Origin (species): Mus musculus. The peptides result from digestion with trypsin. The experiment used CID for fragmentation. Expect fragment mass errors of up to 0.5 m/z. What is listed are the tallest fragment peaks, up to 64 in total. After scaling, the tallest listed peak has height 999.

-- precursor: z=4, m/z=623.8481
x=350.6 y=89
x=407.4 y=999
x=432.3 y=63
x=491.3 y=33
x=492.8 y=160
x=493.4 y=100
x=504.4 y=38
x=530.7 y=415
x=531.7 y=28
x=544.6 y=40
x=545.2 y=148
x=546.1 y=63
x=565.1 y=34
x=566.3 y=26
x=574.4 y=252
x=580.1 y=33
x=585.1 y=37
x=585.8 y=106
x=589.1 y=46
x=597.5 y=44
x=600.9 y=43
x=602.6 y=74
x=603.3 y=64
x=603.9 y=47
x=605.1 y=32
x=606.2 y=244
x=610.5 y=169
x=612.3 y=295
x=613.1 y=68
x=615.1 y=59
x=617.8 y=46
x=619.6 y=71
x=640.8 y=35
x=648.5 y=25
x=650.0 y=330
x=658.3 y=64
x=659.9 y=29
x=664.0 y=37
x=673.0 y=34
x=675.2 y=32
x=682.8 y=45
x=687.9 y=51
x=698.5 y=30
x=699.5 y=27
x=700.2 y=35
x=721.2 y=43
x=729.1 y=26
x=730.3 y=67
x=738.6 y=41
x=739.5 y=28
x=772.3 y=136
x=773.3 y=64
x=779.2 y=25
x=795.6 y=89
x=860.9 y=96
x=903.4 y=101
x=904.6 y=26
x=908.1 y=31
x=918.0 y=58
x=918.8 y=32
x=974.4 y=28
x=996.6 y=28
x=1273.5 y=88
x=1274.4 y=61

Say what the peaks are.
b6+++ 407.4
y3+ 432.3
b9+++ 530.7
y4+ 545.2
y4+ M+1 546.1
b10+++ 574.4
b6++ 610.5
b11+++ 612.3
b12+++ 650.0
y5+ 658.3
y6+ 772.3
y6+ M+1 773.3
b9++ 795.6
b10++ 860.9
y7+ 903.4
y7+ M+1 904.6
b11++ 918.0
y14++ 996.6
y10+ 1273.5
y10+ M+1 1274.4

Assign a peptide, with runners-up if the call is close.
[TMT6plex]-RDFK[TMT6plex]VDQEIMNIIQER (confidence 99%)

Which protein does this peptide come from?
NADH dehydrogenase [ubiquinone] 1 beta subcomplex subunit 10 (Ndufb10, Q9DCS9), residues 94 to 109.